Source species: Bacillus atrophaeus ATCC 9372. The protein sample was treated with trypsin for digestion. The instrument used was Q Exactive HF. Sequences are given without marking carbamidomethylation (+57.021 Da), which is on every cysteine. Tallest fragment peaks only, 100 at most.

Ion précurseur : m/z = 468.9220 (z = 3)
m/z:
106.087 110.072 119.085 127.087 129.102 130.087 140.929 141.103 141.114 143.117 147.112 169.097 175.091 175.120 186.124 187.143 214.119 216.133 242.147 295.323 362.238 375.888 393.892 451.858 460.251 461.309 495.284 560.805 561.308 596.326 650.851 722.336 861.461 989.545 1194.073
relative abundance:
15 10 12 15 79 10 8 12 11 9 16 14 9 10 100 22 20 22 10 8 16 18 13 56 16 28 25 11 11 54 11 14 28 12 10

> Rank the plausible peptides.
* NVAMKDEGVVSKK (prob. 0.99)

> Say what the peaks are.
y1 = 147.112, y3 = 362.238, y4 = 461.309, y8 = 861.461, y9 = 989.545, y9++ = 495.284, y10++ = 560.805, y11++ = 596.326, b2 = 214.119, y1-H2O = 129.102, y1-NH3 = 130.087, a2 = 186.124, int SK = 216.133, y10++ isotope = 561.308